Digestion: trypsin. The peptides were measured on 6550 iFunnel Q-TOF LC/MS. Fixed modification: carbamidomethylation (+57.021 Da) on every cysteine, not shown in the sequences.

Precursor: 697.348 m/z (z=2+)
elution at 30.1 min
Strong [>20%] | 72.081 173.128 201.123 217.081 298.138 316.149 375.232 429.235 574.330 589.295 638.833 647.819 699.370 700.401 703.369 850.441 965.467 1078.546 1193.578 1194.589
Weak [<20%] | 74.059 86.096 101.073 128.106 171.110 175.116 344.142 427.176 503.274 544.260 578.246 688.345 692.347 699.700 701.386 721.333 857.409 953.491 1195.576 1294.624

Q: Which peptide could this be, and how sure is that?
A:
  VTDLDFEAQSIR, 99%

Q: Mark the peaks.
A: y1 +R at 175.116 | y3 +SI at 375.232 | y5 +AQ at 574.330 | y6 +E at 703.369 | y7 +F at 850.441 | y8 +D at 965.467 | y9 +L at 1078.546 | y10 +D at 1193.578 | y11 +T at 1294.624 | y11++ at 647.819 | b2 +VT at 201.123 | b3 +D at 316.149 | b4 +L at 429.235 | b5 +D at 544.260 | b3-H2O at 298.138 | a2 at 173.128 | precursor-H2O++ at 688.345 | internal TD at 217.081 | internal DLD at 344.142 | Imm-V at 72.081 | Imm-T at 74.059 | Imm-L/I at 86.096 | y10 isotope at 1194.589